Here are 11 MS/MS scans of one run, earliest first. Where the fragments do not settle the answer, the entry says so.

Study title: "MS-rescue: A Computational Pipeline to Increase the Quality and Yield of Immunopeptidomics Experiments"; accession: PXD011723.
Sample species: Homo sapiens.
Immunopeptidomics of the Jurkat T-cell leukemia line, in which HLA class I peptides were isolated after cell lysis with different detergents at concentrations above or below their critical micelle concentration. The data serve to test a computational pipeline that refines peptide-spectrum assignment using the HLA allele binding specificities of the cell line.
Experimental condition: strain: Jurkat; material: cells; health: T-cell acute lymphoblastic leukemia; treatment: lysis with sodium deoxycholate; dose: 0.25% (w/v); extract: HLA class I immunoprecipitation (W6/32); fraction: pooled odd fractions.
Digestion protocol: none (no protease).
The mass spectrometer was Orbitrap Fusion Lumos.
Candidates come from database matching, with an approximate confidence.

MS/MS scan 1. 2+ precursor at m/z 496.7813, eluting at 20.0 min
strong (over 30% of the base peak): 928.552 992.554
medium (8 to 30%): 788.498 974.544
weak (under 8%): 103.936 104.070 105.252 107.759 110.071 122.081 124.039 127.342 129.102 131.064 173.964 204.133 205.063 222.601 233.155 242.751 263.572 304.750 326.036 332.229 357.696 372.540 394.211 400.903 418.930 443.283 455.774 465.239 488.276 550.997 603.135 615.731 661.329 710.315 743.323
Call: GM[+15.9949]SGKAIKGK
Confidence in the match: 90%
Modifications: oxidation on M2 | Molecular formula: C41H77N13O13S | Monoisotopic mass: 991.5485 Da | Error: -0.4 ppm | Bonds covered: 3 of 9 | Residues whose order the peaks leave open: G1-M2, S3-I7, G9-K10
Matched peaks: 129.102 y1-H2O; 204.133 y2; 205.063 b2; 332.229 y3; 661.329 b7; 788.498 y8; 992.554 p

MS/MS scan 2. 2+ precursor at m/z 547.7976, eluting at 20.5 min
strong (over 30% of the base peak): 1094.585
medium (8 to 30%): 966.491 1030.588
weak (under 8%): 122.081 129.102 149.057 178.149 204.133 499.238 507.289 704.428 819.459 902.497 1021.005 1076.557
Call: KM[+15.9949]DAKTTVGK
Confidence in the match: 90%
Modifications: oxidation on M2 | Molecular formula: C45H83N13O16S | Monoisotopic mass: 1093.5801 Da | Error: +0.5 ppm | Bonds covered: 4 of 9 | Residues whose order the peaks leave open: A4-V8, G9-K10
Matched peaks: 129.102 y1-H2O; 204.133 y2; 704.428 y7; 819.459 y8; 902.497 y9-CH4SO; 966.491 y9; 1094.585 p

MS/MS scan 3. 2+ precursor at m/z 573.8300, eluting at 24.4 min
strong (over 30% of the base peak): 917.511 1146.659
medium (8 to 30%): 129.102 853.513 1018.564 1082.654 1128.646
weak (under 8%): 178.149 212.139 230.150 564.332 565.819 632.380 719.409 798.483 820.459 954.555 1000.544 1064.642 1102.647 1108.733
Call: KTPTSPLKM[+15.9949]K
Confidence in the match: 99%
Modifications: oxidation on M9 | Molecular formula: C50H91N13O15S | Monoisotopic mass: 1145.6478 Da | Error: -2.1 ppm | Bonds covered: 7 of 9 | Residues whose order the peaks leave open: P6-K8
Matched peaks: 129.102 y1-H2O; 212.139 b2-H2O; 230.150 b2; 632.380 y5; 719.409 y6; 820.459 y7; 853.513 b8; 917.511 y8; 954.555 y9-CH4SO; 1000.544 b9; 1018.564 y9; 1146.659 p

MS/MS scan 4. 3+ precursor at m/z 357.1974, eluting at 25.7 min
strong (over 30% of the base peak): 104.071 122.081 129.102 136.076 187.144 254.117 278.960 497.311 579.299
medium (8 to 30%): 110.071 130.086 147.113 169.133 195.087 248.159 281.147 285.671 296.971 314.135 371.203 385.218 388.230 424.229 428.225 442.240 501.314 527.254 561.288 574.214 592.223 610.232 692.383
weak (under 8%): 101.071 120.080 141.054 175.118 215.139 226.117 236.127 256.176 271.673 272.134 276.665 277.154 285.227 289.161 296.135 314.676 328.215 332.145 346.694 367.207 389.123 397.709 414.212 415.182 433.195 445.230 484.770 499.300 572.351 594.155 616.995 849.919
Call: TLYIHGHTK
Confidence in the match: 99%
Modifications: none | Molecular formula: C49H76N14O13 | Monoisotopic mass: 1068.5716 Da | Error: -1.2 ppm | Bonds covered: 8 of 8 | Residues whose order the peaks leave open: none
Matched peaks: 110.071 Imm-H; 129.102 y1-H2O; 130.086 y1-NH3; 136.076 Imm-Y; 147.113 y1; 187.144 a2; 195.087 internal-HG; 215.139 b2; 248.159 y2; 277.154 internal-LY; 281.147 y5-H2O++; 296.135 internal-GHT; 314.676 b5++; 332.145 internal-HGH; 346.694 y6++; 367.207 y3-H2O; 385.218 y3; 414.212 internal-YIH; 424.229 y4-H2O; 428.225 y7++; 433.195 internal-HGHT; 442.240 y4; 445.230 internal-IHGH; 484.770 y8++; 561.288 y5-H2O; 579.299 y5; 692.383 y6

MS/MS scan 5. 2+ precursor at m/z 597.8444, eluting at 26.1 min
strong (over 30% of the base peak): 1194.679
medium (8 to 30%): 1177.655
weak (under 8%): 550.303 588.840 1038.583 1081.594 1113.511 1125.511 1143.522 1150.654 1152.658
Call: RPRNPAGRTGL
Confidence in the match: 60%
Not ruled out: none of these - 40%
Matched peaks: 588.840 p-H2O++; 1038.583 y10; 1194.679 p

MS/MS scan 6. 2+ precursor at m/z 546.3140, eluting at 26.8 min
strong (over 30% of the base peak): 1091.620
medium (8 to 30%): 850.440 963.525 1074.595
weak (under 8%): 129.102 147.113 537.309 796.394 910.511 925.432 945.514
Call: KIGQKFNEK
Confidence in the match: 65%
Not ruled out: KLFERAAEK - 20%
Matched peaks (best match): 129.102 y1-H2O; 147.113 y1; 537.309 p-H2O++; 850.440 y7; 945.514 b8; 963.525 y8; 1091.620 p

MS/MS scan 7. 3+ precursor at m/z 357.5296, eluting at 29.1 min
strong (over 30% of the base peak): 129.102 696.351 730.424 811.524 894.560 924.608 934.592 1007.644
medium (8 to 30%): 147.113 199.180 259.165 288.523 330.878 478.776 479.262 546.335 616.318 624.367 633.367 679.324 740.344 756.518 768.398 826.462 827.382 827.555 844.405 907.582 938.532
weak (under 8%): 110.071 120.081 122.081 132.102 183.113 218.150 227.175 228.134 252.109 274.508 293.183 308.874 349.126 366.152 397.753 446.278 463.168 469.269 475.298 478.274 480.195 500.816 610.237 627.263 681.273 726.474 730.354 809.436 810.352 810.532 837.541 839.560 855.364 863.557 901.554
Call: IINNHNFAK
Confidence in the match: 90%
Modifications: none | Molecular formula: C48H75N15O13 | Monoisotopic mass: 1069.5669 Da | Error: +0.1 ppm | Bonds covered: 6 of 8 | Residues whose order the peaks leave open: none
Matched peaks: 110.071 Imm-H; 120.081 Imm-F; 129.102 y1-H2O; 147.113 y1; 183.113 y3++; 199.180 a2; 218.150 y2; 227.175 b2; 479.262 y4; 616.318 y5; 827.382 y7-NH3; 844.405 y7

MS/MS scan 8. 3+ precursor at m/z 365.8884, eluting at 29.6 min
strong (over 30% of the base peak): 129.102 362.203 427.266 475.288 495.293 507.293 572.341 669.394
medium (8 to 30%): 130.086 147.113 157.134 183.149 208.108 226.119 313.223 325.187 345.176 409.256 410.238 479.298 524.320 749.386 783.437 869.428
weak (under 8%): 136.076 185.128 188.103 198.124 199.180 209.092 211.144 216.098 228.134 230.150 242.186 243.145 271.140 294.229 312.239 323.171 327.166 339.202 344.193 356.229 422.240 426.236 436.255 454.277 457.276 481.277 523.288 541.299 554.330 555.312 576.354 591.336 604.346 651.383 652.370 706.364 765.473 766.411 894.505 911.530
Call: ALKNPPINTK
Confidence in the match: 99%
Modifications: none | Molecular formula: C49H86N14O14 | Monoisotopic mass: 1094.6448 Da | Error: -1.3 ppm | Bonds covered: 7 of 9 | Residues whose order the peaks leave open: A1-L2, N8-T9
Matched peaks: 129.102 y1-H2O; 130.086 y1-NH3; 147.113 y1; 157.134 a2; 183.149 internal-PI-CO; 185.128 b2; 188.103 internal-NT-CO; 211.144 internal-PI; 216.098 internal-NT; 228.134 internal-IN; 230.150 y2-H2O; 242.186 internal-LK; 243.145 internal-KN; 313.223 b3; 325.187 internal-PIN; 344.193 y3-H2O; 345.176 y3-NH3; 356.229 internal-LKN; 362.203 y3; 409.256 b4-H2O; 410.238 b4-NH3; 422.240 internal-NPPI; 426.236 internal-PINT; 427.266 b4; 457.276 y4-H2O; 475.288 y4; 507.293 b5-NH3; 523.288 internal-PPINT; 524.320 b5; 554.330 y5-H2O; 555.312 y5-NH3; 572.341 y5; 604.346 b6-NH3; 651.383 y6-H2O; 652.370 y6-NH3; 669.394 y6; 766.411 y7-NH3; 783.437 y7; 894.505 y8-NH3; 911.530 y8

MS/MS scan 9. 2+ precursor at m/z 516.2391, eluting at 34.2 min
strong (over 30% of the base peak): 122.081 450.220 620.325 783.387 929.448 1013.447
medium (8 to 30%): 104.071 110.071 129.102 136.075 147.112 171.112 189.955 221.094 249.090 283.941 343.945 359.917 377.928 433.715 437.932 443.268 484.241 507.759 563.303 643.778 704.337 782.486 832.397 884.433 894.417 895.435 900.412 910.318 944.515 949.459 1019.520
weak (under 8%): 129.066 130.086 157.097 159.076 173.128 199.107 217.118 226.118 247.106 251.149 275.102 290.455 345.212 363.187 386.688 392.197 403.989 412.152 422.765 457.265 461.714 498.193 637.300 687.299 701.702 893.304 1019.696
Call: M[+15.9949]TYGISSEK
Confidence in the match: 99%
Modifications: oxidation on M1 | Molecular formula: C43H70N10O17S | Monoisotopic mass: 1030.4641 Da | Error: -0.5 ppm | Bonds covered: 7 of 8 | Residues whose order the peaks leave open: S7-E8
Matched peaks: 129.102 y1-H2O; 130.086 y1-NH3; 136.075 Imm-Y; 147.112 y1; 221.094 a2; 249.090 b2; 363.187 y3; 392.197 y7++; 412.152 b3; 433.715 y8-H2O++; 450.220 y4; 484.241 p-CH4SO++; 563.303 y5; 620.325 y6; 783.387 y7; 884.433 y8

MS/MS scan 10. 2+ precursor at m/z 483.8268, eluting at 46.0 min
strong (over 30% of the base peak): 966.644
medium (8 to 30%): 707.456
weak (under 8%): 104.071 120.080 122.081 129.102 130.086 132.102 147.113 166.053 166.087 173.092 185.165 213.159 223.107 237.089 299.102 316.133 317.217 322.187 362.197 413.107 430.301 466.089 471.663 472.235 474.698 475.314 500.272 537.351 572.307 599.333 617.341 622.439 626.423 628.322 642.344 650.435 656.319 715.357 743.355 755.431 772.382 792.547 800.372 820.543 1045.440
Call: RIAPVIGLK
Confidence in the match: 99%
Modifications: none | Molecular formula: C45H83N13O10 | Monoisotopic mass: 965.6386 Da | Error: +0.5 ppm | Bonds covered: 5 of 8 | Residues whose order the peaks leave open: R1-A3, P4-V5
Matched peaks: 129.102 y1-H2O; 130.086 y1-NH3; 147.113 y1; 317.217 y3; 430.301 y4; 475.314 p-NH3++; 537.351 b5; 622.439 a6; 626.423 y6; 650.435 b6; 707.456 b7; 792.547 a8; 820.543 b8; 966.644 p

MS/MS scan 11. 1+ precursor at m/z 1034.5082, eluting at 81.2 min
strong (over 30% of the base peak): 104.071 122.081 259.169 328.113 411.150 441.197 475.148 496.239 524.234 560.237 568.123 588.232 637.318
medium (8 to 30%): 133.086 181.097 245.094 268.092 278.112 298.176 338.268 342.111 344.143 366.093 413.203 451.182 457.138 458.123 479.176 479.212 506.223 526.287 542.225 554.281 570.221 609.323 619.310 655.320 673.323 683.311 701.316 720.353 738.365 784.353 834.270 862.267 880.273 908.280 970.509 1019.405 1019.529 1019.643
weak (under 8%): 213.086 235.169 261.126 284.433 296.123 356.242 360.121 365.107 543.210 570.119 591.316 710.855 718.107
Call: M[+15.9949]PDDLLTTL
Confidence in the match: 99%
Modifications: oxidation on M1 | Molecular formula: C44H75N9O17S | Monoisotopic mass: 1033.5002 Da | Error: +0.7 ppm | Bonds covered: 5 of 8 | Residues whose order the peaks leave open: M1-P2, T7-L9
Matched peaks: 181.097 b2-CH4SO; 245.094 b2; 296.123 b3-CH4SO; 328.113 internal-PDD; 344.143 internal-DDL; 360.121 b3; 411.150 b4-CH4SO; 441.197 internal-PDDL; 457.138 b4-H2O; 475.148 b4; 524.234 b5-CH4SO; 554.281 internal-PDDLL; 560.237 a5; 570.221 b5-H2O; 588.232 b5; 637.318 b6-CH4SO; 673.323 a6; 683.311 b6-H2O; 701.316 b6; 738.365 b7-CH4SO; 784.353 b7-H2O; 970.509 p-CH4SO